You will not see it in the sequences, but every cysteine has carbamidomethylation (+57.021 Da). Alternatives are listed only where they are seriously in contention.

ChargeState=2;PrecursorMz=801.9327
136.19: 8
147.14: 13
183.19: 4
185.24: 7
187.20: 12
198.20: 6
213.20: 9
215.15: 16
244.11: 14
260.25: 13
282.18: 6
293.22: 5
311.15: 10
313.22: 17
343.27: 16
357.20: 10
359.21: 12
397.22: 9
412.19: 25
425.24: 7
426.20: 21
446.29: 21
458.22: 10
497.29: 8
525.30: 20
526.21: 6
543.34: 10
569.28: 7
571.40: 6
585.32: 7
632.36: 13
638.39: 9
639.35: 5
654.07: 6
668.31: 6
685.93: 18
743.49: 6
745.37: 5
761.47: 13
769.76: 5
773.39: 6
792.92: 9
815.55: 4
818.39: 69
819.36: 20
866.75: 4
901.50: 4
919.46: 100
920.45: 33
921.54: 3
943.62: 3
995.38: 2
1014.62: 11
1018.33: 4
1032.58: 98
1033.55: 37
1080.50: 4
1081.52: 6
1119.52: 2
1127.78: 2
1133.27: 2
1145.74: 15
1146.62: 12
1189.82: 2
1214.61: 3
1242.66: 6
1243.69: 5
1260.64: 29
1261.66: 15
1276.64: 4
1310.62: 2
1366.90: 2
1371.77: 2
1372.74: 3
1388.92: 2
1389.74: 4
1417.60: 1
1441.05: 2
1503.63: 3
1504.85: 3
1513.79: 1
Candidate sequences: {"VDQS[Formyl]ILTGESVSVLK": "45%", "VDQS[Formyl]ILTGESVSVIK": "45%"}
Peak assignments, taking the likeliest candidate: y1 at 147.14, a2 at 187.20, b2 at 215.15, y2 at 260.25, b3 at 343.27, y3 at 359.21, y4 at 446.29, b4 at 458.22, a5 at 543.34, b5 at 571.40, y6 at 632.36, y13-H2O++ at 685.93, y7 at 761.47, parent-H2O++ at 792.92, y8 at 818.39, y8 isotope at 819.36, y9-H2O at 901.50, y9 at 919.46, y9 isotope at 920.45, y10-H2O at 1014.62, y10 at 1032.58, y10 isotope at 1033.55, y11-H2O at 1127.78, y11 at 1145.74, y11 isotope at 1146.62, y12-H2O at 1242.66, y12 at 1260.64, y12 isotope at 1261.66, y13-NH3 at 1371.77, y13 at 1388.92

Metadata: organism=Danio rerio. Sample details: material: extracellular vesicles. The protease here was trypsin. MS instrument: LTQ Orbitrap | fragmentation: HCD. Fragment m/z values are accurate only to about 0.5.